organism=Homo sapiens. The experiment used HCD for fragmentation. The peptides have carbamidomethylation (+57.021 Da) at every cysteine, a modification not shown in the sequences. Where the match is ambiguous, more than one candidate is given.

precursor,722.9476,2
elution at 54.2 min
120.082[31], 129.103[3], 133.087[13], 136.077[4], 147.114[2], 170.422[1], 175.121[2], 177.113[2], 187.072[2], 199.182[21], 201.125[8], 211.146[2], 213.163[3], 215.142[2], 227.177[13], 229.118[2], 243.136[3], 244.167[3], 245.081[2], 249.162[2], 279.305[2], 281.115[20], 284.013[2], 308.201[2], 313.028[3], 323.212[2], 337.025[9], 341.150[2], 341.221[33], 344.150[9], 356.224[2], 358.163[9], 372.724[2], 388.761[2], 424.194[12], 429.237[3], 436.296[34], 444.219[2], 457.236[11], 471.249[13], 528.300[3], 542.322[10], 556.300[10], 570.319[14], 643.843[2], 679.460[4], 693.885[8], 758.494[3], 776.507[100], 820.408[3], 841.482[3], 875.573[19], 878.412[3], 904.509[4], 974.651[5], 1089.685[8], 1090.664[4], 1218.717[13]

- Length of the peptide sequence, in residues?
  Residues: 13.

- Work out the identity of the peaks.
  129.103 y1-H2O; 147.114 y1; 199.182 a2; 211.146 int PI; 215.142 int LE-CO; 227.177 b2; 243.136 int LE; 244.167 y2; 245.081 int ED; 308.201 int PPI; 323.212 y3-H2O; 341.221 y3; 344.150 int EDV; 356.224 b3; 358.163 int LED; 388.761 y7^2; 436.296 int PPIK; 457.236 int LEDV; 471.249 b4; 542.322 a5; 570.319 b5; 679.460 y6; 776.507 y7; 875.573 y8; 974.651 y9; 1089.685 y10; 1218.717 y11

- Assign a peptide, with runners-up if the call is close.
  LLEDVVPPIKPPK (firm, 99%)

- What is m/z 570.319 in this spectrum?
  That peak, m/z 570.319, is b5: the first 5 residues (LLEDV), charge 1+.

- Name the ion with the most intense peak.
  The annotation at m/z 776.507 is y7, which stands for the last 7 residues (PPIKPPK), charge 1+.